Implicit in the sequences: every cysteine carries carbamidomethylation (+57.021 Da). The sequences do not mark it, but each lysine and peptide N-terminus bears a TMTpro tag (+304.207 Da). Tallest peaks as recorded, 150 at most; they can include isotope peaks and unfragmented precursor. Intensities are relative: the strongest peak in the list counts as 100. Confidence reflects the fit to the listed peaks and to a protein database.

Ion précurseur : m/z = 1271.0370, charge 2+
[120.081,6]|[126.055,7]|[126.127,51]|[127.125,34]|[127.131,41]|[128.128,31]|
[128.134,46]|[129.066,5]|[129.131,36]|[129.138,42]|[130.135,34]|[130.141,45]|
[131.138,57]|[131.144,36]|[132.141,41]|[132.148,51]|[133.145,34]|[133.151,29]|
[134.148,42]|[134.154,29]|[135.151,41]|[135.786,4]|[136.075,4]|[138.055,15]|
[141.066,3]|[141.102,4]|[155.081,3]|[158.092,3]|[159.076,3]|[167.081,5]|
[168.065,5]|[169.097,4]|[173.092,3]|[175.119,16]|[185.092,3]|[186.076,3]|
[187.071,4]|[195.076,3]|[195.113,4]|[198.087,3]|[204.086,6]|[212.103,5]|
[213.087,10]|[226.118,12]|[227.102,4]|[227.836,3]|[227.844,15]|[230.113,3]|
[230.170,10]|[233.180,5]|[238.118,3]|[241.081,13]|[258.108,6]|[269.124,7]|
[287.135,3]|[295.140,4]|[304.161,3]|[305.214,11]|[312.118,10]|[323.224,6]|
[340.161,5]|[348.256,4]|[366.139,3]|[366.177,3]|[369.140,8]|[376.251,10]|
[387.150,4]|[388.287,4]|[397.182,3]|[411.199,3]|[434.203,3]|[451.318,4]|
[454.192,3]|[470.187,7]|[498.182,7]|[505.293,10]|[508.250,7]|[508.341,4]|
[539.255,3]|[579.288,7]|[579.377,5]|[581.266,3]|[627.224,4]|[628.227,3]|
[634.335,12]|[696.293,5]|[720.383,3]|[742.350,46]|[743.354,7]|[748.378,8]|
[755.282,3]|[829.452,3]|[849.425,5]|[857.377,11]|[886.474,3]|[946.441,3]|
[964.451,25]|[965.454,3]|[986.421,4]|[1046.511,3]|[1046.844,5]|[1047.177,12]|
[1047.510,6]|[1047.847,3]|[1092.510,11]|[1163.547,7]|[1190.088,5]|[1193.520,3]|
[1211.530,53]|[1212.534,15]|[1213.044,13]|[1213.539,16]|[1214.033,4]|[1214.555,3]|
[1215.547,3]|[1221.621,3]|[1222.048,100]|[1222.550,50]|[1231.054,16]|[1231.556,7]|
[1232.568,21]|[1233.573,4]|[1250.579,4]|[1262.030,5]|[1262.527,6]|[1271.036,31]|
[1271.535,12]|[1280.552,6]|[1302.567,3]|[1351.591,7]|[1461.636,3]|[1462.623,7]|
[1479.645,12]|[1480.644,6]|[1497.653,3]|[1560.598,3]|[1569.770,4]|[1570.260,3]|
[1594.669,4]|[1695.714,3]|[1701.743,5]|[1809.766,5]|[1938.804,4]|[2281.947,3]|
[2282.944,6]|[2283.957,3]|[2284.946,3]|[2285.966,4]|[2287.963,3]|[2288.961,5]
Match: AEENTDQAS(ph)PQEDYAGFER (0.99)
Formula: C97[13C]7H155N26[15N]2O44P | Mass error: -2.8 ppm | Bond coverage: 16 of 18 | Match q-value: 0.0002 | Neutral mass: 2540.059 Da
Matched peaks: precursor-H3PO4 2+ at 1222.048 | tag reporter at 131.138 | y10 at 1211.530 | tag reporter at 132.148 | tag reporter at 126.127 | precursor-H3PO4 2+ M+1 at 1222.550 | y6 at 742.350 | tag reporter at 128.134 | tag reporter at 130.141 | tag reporter at 129.138 | tag reporter at 134.148 | tag reporter at 127.131 | tag reporter at 135.151 | tag reporter at 132.141 | tag reporter at 131.144 | tag reporter at 129.131 | tag reporter at 127.125 | tag reporter at 133.145 | tag reporter at 130.135 | tag reporter at 128.128 | precursor 2+ at 1271.036 | tag reporter at 133.151 | tag reporter at 134.154 | b6 at 964.451 | b9-H3PO4 at 1232.568 | y1 at 175.119 | y10 M+2 at 1213.539 | y10 M+1 at 1212.534 | b3 at 634.335 | precursor 2+ M+1 at 1271.535 | y13-H3PO4 at 1479.645 | int(PQ) at 226.118 | b7 at 1092.510 | y7 at 857.377 | intact tag at 305.214 | b1 at 376.251 | b2 at 505.293 | b4 at 748.378 | y4 at 508.250 | y12-H3PO4 at 1351.591 | b8 at 1163.547 | y6 M+1 at 743.354 | int(PQED) at 470.187 | y5 at 579.288 | precursor-H2O 2+ M+1 at 1262.527 | y13-H3PO4 M+1 at 1480.644 | y11-H3PO4 at 1280.552 | immonium F at 120.081 | int(QE) at 258.108 | int(AG) at 129.066 | precursor-H2O 2+ at 1262.030 | b5 at 849.425 | b13-H3PO4 at 1701.743 | y16-H3PO4 at 1809.766 | immonium Y at 136.075 | y8 at 986.421 | a1 at 348.256 | y17-H3PO4 at 1938.804 | b9-H3PO4 M+1 at 1233.573 | y14-H3PO4 at 1594.669 | y2-NH3 at 287.135 | b6 M+1 at 965.454 | y15-H3PO4 at 1695.714 | b6-H2O at 946.441 | int(QE-CO) at 230.113 | y13-NH3 at 1560.598 | y3-NH3 at 434.203 | y1-NH3 at 158.092 | y2 at 304.161 | y10-H2O at 1193.520 | a4 at 720.383

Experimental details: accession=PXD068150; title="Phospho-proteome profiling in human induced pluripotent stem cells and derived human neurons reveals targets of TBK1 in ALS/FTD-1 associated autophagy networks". Species sampled: Homo sapiens. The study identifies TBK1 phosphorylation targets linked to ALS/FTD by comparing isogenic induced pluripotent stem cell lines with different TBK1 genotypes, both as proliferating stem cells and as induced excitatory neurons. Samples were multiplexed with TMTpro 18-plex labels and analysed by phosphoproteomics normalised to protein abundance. Recorded for this sample: method: TMTpro 18-plex, Orbitrap HCD MS2. Digest: trypsin. Peptide fragmentation: HCD.